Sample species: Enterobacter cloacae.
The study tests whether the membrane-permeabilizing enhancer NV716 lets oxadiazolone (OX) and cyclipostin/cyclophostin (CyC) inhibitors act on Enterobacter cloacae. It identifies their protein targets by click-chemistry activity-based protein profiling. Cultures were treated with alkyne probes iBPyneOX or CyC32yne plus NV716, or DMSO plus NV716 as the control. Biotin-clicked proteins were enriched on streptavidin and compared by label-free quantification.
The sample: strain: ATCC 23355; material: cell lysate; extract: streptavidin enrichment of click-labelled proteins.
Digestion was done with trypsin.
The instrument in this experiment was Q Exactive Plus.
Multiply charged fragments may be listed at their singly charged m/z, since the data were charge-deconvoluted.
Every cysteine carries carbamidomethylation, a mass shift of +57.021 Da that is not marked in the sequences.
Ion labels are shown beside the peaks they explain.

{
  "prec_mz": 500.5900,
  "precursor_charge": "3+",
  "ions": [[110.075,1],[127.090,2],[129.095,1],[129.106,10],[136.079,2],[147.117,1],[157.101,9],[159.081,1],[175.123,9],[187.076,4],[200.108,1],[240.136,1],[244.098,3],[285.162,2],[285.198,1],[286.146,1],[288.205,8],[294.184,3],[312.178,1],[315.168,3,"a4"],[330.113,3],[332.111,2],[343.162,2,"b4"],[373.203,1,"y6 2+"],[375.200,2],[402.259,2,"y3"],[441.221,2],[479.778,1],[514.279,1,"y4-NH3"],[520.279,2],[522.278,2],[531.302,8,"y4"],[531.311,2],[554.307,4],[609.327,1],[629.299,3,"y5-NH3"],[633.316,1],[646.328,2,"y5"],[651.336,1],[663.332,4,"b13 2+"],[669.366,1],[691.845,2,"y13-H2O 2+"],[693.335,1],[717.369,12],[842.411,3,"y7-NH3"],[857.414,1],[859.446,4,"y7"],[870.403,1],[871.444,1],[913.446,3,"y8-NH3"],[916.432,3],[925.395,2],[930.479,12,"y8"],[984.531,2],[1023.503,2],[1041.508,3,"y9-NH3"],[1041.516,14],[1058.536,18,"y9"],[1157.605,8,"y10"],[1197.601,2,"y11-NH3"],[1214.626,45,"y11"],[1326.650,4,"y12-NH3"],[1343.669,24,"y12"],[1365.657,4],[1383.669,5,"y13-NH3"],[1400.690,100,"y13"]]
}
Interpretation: VGEGVQANVDEARR (almost certain, 99%)
Modified residues: none; Chemical formula: C60H102N22O23; Theoretical neutral mass: 1498.7488 Da; Bonds covered: 12 of 13; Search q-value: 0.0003; Protein: Alanine--tRNA ligase (alaS, A0A7H8UDQ4); Protein positions: 544-557; Measured neutral mass: 1498.748 Da; Stretches of unproven order: A12-R13